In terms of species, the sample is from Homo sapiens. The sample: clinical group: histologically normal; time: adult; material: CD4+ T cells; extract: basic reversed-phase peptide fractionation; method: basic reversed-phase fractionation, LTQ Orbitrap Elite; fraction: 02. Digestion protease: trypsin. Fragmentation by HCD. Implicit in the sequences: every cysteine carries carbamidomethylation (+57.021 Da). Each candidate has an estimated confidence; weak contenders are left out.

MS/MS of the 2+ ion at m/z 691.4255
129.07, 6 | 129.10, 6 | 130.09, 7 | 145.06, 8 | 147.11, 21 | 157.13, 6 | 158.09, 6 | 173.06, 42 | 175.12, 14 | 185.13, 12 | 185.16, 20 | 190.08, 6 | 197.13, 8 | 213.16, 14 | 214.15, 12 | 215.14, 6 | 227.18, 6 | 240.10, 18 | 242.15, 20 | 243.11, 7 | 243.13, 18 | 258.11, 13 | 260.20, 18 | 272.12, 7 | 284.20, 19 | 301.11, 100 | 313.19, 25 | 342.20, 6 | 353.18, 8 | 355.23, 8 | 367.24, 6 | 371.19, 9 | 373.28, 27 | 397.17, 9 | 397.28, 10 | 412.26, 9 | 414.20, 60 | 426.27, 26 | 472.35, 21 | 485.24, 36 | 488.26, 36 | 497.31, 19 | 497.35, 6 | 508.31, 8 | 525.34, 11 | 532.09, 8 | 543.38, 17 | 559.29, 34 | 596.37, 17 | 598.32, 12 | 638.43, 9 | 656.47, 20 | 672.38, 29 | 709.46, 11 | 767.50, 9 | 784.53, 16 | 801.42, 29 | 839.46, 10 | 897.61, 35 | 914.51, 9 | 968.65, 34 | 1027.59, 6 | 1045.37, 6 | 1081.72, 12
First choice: [+43.0058]-EQLALQLAVLLK 0.99
Modifications: carbamylation on the N-terminus
Error: +1.7 ppm
Bond coverage: 11 of 11
From protein: Optineurin (OPTN, Q96CV9)
Species: Homo sapiens
Peak annotations: 129.10 [y1-H2O] | 130.09 [y1-NH3] | 145.06 [a1] | 147.11 [y1] | 157.13 [internal LA-CO] | 173.06 [b1] | 185.13 [internal LA] | 185.16 [internal VL-CO] | 213.16 [internal VL] | 214.15 [internal QL-CO] | 227.18 [internal LL] | 242.15 [internal QL] | 260.20 [y2] | 284.20 [internal LAV] | 301.11 [b2] | 313.19 [internal QLA] | 355.23 [internal LQL] | 373.28 [y3] | 397.17 [b3-NH3] | 397.28 [internal LAVL] | 412.26 [internal QLAV] | 414.20 [b3] | 426.27 [internal QLAL] | 472.35 [y4] | 485.24 [b4] | 543.38 [y5] | 598.32 [b5] | 656.47 [y6] | 767.50 [y7-NH3] | 784.53 [y7] | 839.46 [b7] | 897.61 [y8] | 968.65 [y9]